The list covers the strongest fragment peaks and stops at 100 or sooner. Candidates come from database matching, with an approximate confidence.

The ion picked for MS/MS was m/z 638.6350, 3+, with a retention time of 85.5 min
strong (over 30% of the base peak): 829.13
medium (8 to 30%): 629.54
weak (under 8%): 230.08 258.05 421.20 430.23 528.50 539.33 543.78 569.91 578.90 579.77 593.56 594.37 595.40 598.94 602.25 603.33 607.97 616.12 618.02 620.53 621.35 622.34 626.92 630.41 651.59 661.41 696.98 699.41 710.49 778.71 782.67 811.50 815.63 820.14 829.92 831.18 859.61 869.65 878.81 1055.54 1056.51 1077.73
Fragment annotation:
* 811.50 = y7
* 1055.54 = y9 +PF
* 528.50 = y9 2+
* 696.98 = y12 2+ +AHE
* 778.71 = y13 2+ +Y
* 829.13 = y14 2+ +T
* 878.81 = y15 2+ +V
* 258.05 = b2 +[+57.0215]-TV
* 820.14 = y14-H2O 2+
* 230.08 = a2
* 1056.51 = y9 isotope
Candidate: [+57.0215]-TVTYAHEPFTDFTEAK (confidence 0.80)
Observed mass: 1912.883 Da

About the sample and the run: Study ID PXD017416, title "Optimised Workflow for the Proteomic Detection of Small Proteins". Sample source (organism): Bacillus subtilis subsp. subtilis str. 168. The sample: strain: 168 trp+; material: cells; extract: trypsin digest; method: LTQ Orbitrap Elite, CID. Digestion enzyme: trypsin. Precursors were fragmented using CID. Fragments were measured at unit resolution, so match them within 0.5 m/z.